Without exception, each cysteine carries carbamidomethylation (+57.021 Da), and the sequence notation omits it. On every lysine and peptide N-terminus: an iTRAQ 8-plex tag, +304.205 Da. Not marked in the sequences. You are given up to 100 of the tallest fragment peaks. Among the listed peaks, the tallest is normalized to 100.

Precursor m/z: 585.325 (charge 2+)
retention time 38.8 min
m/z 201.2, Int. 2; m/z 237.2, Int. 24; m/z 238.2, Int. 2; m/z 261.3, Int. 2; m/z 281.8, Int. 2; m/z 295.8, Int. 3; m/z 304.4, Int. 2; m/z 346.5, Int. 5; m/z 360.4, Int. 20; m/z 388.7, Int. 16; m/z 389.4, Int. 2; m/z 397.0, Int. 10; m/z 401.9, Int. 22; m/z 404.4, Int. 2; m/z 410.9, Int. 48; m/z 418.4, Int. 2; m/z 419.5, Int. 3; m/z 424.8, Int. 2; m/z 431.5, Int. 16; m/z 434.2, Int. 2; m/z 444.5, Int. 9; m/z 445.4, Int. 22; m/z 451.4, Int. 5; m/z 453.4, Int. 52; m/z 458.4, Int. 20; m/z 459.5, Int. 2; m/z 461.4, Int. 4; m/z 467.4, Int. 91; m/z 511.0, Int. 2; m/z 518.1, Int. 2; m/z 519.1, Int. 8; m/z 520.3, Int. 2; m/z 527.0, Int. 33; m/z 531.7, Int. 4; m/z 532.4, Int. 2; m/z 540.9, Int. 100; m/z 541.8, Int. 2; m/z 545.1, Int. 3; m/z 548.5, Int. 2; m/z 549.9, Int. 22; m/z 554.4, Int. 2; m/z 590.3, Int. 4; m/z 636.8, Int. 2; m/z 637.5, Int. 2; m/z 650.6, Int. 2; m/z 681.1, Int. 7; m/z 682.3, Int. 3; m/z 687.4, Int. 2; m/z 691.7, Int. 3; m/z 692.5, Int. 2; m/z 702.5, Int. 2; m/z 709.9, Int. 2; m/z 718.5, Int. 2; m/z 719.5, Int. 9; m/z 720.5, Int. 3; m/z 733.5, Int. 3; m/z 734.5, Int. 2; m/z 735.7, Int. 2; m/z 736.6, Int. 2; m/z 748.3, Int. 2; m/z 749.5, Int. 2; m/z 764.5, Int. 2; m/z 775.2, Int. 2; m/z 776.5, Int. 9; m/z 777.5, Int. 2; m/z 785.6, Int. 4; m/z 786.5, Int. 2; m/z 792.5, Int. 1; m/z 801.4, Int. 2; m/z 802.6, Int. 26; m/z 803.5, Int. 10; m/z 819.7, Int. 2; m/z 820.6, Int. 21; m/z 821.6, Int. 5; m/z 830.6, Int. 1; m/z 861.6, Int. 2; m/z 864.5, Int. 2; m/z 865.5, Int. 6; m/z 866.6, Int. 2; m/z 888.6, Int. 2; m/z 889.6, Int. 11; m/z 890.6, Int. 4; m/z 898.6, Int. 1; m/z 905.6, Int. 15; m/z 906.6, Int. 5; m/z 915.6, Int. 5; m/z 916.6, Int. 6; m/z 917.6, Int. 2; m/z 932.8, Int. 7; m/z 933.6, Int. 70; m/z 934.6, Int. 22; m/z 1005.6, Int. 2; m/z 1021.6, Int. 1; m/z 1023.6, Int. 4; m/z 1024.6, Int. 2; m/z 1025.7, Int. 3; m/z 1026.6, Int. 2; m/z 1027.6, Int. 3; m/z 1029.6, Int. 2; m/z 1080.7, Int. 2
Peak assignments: 237.2 (y2) | 410.9 (b4++) | 451.4 (y4) | 461.4 (b1) | 467.4 (b5++) | 540.9 (b6++) | 590.3 (b2) | 702.5 (b3-NH3) | 719.5 (b3) | 720.5 (b3 iso1) | 802.6 (b4-H2O) | 820.6 (b4) | 821.6 (b4 iso1) | 905.6 (a5) | 915.6 (b5-H2O) | 916.6 (b5-NH3) | 917.6 (b5-NH3 iso1) | 933.6 (b5) | 934.6 (b5 iso1)
Candidate: REETIFA
Confidence: firm
Modifications: only the fixed ones
Intensity explained: 51%
Observed mass: 1168.635 Da
Order not fixed by the main ion series: none

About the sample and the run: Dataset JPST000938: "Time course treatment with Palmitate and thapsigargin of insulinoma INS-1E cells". organism=Rattus rattus. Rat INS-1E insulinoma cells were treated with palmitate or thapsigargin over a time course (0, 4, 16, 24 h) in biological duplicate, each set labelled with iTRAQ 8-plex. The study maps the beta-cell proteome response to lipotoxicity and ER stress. Sample conditions: material: INS-1E insulinoma cells; strain: INS-1E. Proteins were subjected to digestion with trypsin. Peptides were fragmented with CID and the spectra were recorded on LTQ Orbitrap Velos. Fragments were measured at unit resolution, so match them within 0.5 m/z.